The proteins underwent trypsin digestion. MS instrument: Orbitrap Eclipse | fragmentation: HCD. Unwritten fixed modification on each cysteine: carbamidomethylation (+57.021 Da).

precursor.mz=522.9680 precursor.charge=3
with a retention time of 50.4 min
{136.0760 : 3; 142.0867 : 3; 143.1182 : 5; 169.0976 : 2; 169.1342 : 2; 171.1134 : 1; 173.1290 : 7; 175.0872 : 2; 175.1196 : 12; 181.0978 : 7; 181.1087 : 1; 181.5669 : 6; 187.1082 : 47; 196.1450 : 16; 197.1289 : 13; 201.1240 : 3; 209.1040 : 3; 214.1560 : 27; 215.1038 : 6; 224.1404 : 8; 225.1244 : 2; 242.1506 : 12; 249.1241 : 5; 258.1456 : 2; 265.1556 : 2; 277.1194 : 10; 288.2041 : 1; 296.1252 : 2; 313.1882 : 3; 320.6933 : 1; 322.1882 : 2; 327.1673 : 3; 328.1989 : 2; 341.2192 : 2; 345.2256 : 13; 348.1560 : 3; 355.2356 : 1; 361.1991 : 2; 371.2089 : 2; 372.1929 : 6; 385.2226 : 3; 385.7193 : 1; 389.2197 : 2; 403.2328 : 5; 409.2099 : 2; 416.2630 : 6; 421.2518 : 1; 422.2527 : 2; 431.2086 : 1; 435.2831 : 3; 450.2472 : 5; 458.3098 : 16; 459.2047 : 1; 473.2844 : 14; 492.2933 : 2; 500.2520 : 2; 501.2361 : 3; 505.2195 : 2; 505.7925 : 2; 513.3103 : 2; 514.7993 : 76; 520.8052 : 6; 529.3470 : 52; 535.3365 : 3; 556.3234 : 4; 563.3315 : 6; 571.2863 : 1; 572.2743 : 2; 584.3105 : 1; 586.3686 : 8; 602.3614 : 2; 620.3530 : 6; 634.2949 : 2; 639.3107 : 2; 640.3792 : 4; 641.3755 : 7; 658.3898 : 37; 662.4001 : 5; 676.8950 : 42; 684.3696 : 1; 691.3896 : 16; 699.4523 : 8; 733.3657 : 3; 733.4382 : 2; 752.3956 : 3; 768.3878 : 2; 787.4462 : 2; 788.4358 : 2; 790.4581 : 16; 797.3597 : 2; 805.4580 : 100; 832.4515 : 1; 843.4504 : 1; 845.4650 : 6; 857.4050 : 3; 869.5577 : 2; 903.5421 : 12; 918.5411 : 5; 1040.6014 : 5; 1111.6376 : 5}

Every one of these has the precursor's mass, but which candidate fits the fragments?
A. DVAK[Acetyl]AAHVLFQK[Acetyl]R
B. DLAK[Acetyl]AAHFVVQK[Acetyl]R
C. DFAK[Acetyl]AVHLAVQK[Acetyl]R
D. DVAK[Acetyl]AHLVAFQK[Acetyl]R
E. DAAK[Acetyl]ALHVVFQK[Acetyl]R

DVAK[Acetyl]AHLVAFQK[Acetyl]R, choice D. The number of matched b and y ions is 12 for A, 3 for B, 3 for C, 15 for D and 4 for E.

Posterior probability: 90%
Peak labels:
  175.12 y1
  345.23 y2
  473.28 y3
  620.35 y4
  691.39 y5
  790.46 y6
  903.54 y7
  1040.60 y8
  520.81 y8++
  1111.64 y9
  556.32 y9++
  641.38 y10++
  676.90 y11++
  215.10 b2
  389.22 b7++
  328.20 y2-NH3
  187.11 a2
  258.15 a3
  313.19 internal AK[Acetyl]A
  322.19 internal AHL
  341.22 internal VAK[Acetyl]
  450.25 internal AK[Acetyl]AH
  492.29 internal K[Acetyl]AHL
  143.12 K(ac) immonium